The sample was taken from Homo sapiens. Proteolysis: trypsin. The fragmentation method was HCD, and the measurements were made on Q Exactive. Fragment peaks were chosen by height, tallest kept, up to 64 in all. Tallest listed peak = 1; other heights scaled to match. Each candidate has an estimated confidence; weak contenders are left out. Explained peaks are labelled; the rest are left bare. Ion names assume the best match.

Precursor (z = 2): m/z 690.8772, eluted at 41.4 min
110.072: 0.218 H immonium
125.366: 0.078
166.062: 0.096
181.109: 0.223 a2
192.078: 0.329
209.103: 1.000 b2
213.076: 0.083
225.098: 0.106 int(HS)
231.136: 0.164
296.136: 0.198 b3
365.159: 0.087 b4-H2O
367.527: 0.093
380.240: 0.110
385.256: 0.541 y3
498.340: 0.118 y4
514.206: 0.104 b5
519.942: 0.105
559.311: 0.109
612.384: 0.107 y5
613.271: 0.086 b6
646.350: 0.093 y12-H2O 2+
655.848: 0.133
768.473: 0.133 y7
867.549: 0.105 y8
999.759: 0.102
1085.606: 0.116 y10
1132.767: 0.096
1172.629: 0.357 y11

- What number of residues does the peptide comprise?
  13 amino acid residues.

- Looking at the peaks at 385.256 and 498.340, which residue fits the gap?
  That is a gap of 113.084, so it matches leucine or isoleucine (L/I) (residue mass 113.084).

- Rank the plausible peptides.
  AHSSMVGVNLPHK(+4)
Confidence: 0.90
Other possibilities: none in contention